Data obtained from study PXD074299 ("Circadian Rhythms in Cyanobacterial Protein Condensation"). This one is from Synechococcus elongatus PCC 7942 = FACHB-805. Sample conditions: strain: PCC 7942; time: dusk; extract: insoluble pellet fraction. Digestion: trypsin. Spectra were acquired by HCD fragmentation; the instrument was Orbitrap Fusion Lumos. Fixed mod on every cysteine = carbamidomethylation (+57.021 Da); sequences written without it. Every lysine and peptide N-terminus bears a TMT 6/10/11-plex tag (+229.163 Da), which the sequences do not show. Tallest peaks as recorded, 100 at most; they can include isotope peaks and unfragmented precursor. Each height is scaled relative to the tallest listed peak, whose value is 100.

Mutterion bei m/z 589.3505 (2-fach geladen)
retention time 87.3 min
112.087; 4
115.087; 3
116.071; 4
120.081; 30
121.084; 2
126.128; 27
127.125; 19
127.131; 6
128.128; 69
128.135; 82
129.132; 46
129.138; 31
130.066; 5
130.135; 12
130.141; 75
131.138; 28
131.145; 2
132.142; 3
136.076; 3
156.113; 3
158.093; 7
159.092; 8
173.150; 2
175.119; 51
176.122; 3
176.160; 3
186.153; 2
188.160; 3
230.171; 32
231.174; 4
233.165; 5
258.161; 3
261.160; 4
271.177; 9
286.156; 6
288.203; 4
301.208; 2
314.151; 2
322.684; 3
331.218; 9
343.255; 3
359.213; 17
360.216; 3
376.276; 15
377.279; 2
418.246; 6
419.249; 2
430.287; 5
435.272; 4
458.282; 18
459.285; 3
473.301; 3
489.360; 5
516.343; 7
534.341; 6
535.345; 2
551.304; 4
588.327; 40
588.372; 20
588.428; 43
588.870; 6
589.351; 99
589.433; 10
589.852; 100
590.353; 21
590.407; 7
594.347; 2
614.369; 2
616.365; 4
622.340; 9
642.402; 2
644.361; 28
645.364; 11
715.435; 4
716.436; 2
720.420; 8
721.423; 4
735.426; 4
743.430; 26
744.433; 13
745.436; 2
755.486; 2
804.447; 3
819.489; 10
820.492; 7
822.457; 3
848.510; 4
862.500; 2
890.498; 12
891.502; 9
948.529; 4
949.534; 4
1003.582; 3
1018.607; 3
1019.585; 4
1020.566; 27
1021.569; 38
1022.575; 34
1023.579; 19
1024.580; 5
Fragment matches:
- y1 +R, 175.119
- y2 +L, 288.203
- y3 +F, 435.272
- y4 +V, 534.341
- y5 +W, 720.420
- y6 +V, 819.489
- b1 +E, 359.213
- b2 +V, 458.282
- b3 +W, 644.361
- b4 +V, 743.430
- b5 +F, 890.498
- b6 +L, 1003.582
- y1-NH3, 158.093
- y2-NH3, 271.177
- y3-NH3, 418.246
- a1, 331.218
- a2, 430.287
- a3, 616.365
- a4, 715.435
- a5, 862.500
- prec^2, 589.351
- int FL-CO, 233.165
- int VW-CO, 258.161
- int FL, 261.160
- int VW, 286.156
- imm R-NH3, 112.087
- imm F, 120.081
- imm W, 159.092
- tag ion, 230.171
- reporter ion, 126.128
- reporter ion, 127.125
- reporter ion, 127.131
- reporter ion, 128.128
- reporter ion, 128.135
- reporter ion, 129.132
- reporter ion, 129.138
- reporter ion, 130.135
- reporter ion, 130.141
- reporter ion, 131.138
- reporter ion, 131.145
- imm F M+1, 121.084
- reporter ion M+1, 132.142
- y1 M+1, 176.122
- tag ion M+1, 231.174
- b1 M+1, 360.216
- y3-NH3 M+1, 419.249
- b2 M+1, 459.285
- y4 M+1, 535.345
- prec^2 M+1, 589.852
- prec^2 M+2, 590.353
- b3 M+1, 645.364
- a4 M+1, 716.436
- y5 M+1, 721.423
- b4 M+1, 744.433
- b4 M+2, 745.436
- y6 M+1, 820.492
- b5 M+1, 891.502
Rank 1: EVWVFLR
Probability: 99%
PTMs: only the fixed ones; Molecular formula: C55[13C]4H89N12[15N]O12; Share of listed intensity explained: 73%; Bond coverage: 6 of 6; Measured neutral mass: 1176.686 Da; Order not shown by the fragments: none